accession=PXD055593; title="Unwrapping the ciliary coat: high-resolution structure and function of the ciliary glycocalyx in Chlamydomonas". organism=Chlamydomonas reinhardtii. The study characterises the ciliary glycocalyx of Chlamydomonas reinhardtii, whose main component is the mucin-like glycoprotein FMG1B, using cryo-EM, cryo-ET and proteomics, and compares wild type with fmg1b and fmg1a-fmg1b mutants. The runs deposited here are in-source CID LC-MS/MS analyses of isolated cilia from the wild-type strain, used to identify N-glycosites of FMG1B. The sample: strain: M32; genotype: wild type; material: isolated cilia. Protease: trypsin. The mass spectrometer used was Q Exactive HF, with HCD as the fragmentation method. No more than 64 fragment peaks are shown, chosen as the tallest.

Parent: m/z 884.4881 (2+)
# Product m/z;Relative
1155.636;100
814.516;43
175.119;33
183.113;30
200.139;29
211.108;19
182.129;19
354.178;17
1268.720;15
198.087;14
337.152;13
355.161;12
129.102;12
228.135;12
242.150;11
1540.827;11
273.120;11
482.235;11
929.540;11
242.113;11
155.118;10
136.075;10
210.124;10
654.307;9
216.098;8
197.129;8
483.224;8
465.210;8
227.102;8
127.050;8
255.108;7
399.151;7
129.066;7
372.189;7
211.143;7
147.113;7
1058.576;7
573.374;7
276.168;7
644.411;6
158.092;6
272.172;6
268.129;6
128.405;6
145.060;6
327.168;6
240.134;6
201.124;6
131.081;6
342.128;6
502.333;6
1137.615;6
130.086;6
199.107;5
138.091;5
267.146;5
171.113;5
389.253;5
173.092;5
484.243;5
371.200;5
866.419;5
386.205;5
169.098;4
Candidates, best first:
#1 QVGSQLPEDGIAALLTR (confidence 99%)
PTMs: none | Organism: Chlamydomonas reinhardtii | Order taken from the database: Q1-V2, G3-S4, G10-I11
Peak labels:
mz,ion
127.05,GS-H2O internal
145.06,GS internal
158.09,y1-NH3
171.11,GI internal
175.12,y1
198.09,SQ-H2O internal
199.11,PE-CO internal
200.14,a2
210.12,b2-H2O
211.11,b2-NH3
211.14,LP internal
216.10,SQ internal
227.10,PE internal
228.14,b2
242.15,QL internal
255.11,GSQ-H2O internal
267.15,b3-H2O
268.13,b3-NH3
273.12,GSQ internal
276.17,y2
342.13,PED internal
354.18,b4-H2O
355.16,b4-NH3
372.19,b4
386.21,GSQL internal
389.25,y3
399.15,PEDG internal
482.24,b5-H2O
483.22,b5-NH3
502.33,y4
573.37,y5
644.41,y6
814.52,y8
929.54,y9
1058.58,y10
1137.62,y11-H2O
1155.64,y11
1268.72,y12
1540.83,y15